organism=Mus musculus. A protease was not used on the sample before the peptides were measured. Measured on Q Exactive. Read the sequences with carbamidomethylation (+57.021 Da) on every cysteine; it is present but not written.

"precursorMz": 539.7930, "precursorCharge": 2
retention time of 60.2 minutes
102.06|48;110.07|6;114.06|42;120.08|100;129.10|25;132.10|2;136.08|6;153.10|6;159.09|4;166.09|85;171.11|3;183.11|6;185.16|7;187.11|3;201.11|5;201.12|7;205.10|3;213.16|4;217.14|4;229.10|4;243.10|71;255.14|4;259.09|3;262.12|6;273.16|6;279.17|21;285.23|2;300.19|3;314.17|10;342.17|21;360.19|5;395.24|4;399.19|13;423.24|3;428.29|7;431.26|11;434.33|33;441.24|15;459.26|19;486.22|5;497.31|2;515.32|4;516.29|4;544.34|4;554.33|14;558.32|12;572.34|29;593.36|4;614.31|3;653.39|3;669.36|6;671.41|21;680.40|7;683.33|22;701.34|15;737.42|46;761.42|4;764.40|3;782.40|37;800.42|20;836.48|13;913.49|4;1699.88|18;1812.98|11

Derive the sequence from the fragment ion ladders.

The precursor at m/z 539.7930 with charge 2+ has a neutral mass of 1077.571 Da.

For the y series, read from the C-terminus and start from water plus a proton (19.018):
y1 166.09: +147.07 = F
y2 279.17: +113.08 = L/I
y(n) 593.36: +314.19 = maybe K + W; order not shown
y(n) 680.40: +87.04 = S
y(n) 737.42: +57.02 = G
y(n) 836.48: +99.06 = V
Gap between the last y ion and the whole peptide (MH+): 242.10 = maybe N + Q; order not shown

Here is the b series, read from the N-terminus and starting from a proton (1.007):
b1 114.06: +113.05 = A with the terminal +42.01
b2 243.10: +129.04 = E
b3 342.17: +99.07 = V
b4 399.19: +57.02 = G
b5 486.22: +87.03 = S
b6 614.31: +128.09 = K
b7 701.34: +87.03 = S
b8 800.42: +99.08 = V
b9 913.49: +113.07 = L/I
From the last b ion to the whole peptide (MH+, less water): 147.08 = F

This spectrum was matched to (+42.01)-AEVGSKSVLF, which has a computed mass of 1077.571 Da. The mass differences alone cannot distinguish L from I.

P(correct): 0.99
Annotated peaks:
* 120.08 = imm F
* 166.09 = y1
* 243.10 = b2
* 102.06 = imm E
* 737.42 = y7
* 114.06 = b1
* 782.40 = b8-H2O
* 683.33 = b7-H2O
* 342.17 = b3
* 279.17 = y2
* 800.42 = b8
* 701.34 = b7
* 399.19 = b4
* 836.48 = y8
* 314.17 = a3
* 680.40 = y6
* 428.29 = internal KSVL
* 185.16 = internal VL-CO
* 273.16 = internal GSK
* 486.22 = b5
* 360.19 = internal GSKS
* 593.36 = y5
* 913.49 = b9
* 255.14 = internal GSK-H2O
* 213.16 = internal VL
* 187.11 = internal SV
* 300.19 = internal SVL
* 614.31 = b6